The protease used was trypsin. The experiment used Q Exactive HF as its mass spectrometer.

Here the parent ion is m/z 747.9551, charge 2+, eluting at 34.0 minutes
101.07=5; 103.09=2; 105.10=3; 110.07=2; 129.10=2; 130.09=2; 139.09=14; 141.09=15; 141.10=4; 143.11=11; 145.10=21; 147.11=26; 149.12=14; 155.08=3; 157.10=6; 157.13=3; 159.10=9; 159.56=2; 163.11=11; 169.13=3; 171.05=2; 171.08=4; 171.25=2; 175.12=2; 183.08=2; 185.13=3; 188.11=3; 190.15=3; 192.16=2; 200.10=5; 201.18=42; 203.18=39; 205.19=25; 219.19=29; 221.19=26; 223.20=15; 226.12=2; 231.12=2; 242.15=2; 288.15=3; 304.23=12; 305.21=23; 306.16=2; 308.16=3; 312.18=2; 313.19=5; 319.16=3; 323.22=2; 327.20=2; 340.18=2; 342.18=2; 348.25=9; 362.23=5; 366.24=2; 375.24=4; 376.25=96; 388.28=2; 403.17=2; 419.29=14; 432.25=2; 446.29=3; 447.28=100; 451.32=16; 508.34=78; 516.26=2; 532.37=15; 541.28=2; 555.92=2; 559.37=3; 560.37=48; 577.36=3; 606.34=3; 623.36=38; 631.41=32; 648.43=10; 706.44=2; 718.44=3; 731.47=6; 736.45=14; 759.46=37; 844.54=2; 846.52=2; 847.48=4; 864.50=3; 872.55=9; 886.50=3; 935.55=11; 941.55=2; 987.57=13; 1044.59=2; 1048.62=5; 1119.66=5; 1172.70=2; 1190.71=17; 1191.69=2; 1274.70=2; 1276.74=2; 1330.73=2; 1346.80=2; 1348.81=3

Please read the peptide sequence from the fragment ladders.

The precursor sits at m/z 747.9551 with charge 2+, so the neutral mass is 1493.896 Da.

Series: y; read from: C-terminus; start: water plus a proton (19.018):
y1 451.32: +432.30 = K(+304.21)
y2 508.34: +57.02 = G
y3 623.36: +115.02 = tentatively D
y4 736.45: +113.09 = L/I
y5 864.50: +128.05 = Q
y6 935.55: +71.05 = A
y7 1048.62: +113.07 = L/I
y8 1119.66: +71.04 = A
Last y -> MH+ (whole peptide): 375.24 = A with the terminal +304.21

Here is the b series, read from the N-terminus and starting from a proton (1.007):
b1 376.25: +375.24 = A with the terminal +304.21
b2 447.28: +71.03 = A
b3 560.37: +113.09 = L/I
b4 631.41: +71.04 = A
b5 759.46: +128.05 = Q
b6 872.55: +113.09 = L/I
b7 987.57: +115.02 = tentatively D
b8 1044.59: +57.02 = G
Step from the last b ion to MH+ less water: 432.30 = K(+304.21)

From these steps alone: [+304.2054]-AALAQL[gap 115.02]GK[+304.2054]. I and L are not distinguished.

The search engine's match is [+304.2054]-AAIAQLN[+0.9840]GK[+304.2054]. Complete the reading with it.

N[+0.9840] accounts for the 115.02 gap (calc. 115.027).
The peptide's calculated mass is 1493.903 Da.

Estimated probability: 99%
Peak labels:
mz,ion
101.07,Q immonium
157.13,int AI-CO
185.13,int AI
200.10,int AQ
242.15,int QL
305.21,intact tag
313.19,int IAQ
348.25,a1
376.25,b1
419.29,a2
447.28,b2
451.32,y1
508.34,y2
532.37,a3
560.37,b3
606.34,y3-NH3
623.36,y3
631.41,b4
718.44,y4-H2O
731.47,a5
736.45,y4
759.46,b5
847.48,y5-NH3
864.50,y5
872.55,b6
935.55,y6
987.57,b7
1044.59,b8
1048.62,y7
1119.66,y8